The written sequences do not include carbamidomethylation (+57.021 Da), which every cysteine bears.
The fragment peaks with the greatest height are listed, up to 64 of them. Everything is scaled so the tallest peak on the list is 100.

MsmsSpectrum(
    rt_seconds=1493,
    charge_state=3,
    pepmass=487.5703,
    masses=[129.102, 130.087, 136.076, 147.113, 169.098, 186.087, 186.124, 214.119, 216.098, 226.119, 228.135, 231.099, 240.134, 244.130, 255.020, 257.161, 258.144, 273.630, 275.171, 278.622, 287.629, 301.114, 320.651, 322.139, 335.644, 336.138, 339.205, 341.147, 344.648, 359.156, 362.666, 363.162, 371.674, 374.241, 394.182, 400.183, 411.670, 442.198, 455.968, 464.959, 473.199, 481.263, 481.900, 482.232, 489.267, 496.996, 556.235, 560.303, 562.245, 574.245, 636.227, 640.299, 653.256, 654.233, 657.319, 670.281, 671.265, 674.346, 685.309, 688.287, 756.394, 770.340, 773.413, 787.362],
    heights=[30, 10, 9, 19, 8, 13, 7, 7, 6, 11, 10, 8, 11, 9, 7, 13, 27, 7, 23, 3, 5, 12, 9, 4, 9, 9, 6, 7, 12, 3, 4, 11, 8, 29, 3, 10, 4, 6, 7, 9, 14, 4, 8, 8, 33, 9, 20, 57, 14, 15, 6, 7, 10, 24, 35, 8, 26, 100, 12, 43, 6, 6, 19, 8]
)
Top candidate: DKDNTNVNADVQK 99%
Chemical formula: C58H97N19O25
Theoretical neutral mass: 1459.6903 Da
Precursor mass error: -0.8 ppm
Backbone bonds with an ion: 11 of 12
Organism: Homo sapiens
Precursor neutral mass: 1459.689 Da
Identified fragments: {"y1-H2O": 129.10, "y1-NH3": 130.09, "y1": 147.11, "NA internal": 186.09, "NV-CO internal": 186.12, "NV internal": 214.12, "NT internal": 216.10, "b2-H2O": 226.12, "VQ internal": 228.14, "b2": 244.13, "y2-H2O": 257.16, "y2-NH3": 258.14, "y2": 275.17, "b5-H2O^2": 278.62, "b5^2": 287.63, "NAD internal": 301.11, "b6-H2O^2": 335.64, "b6-NH3^2": 336.14, "b3-H2O": 341.15, "b6^2": 344.65, "b3": 359.16, "y3": 374.24, "b7^2": 394.18, "VNAD internal": 400.18, "b8-H2O^2": 442.20, "b4": 473.20, "precursor-NH3^3": 481.90, "precursor-NH3^3+i": 482.23, "y4": 489.27, "b5-H2O": 556.24, "y5": 560.30, "b5": 574.25, "y6-NH3": 657.32, "b6-H2O": 670.28, "b6-NH3": 671.27, "y6": 674.35, "b6": 688.29, "y7-NH3": 756.39, "y7": 773.41, "b7": 787.36}

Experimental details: Source species: Homo sapiens. Cleavage enzyme: trypsin. Fragmentation type: HCD.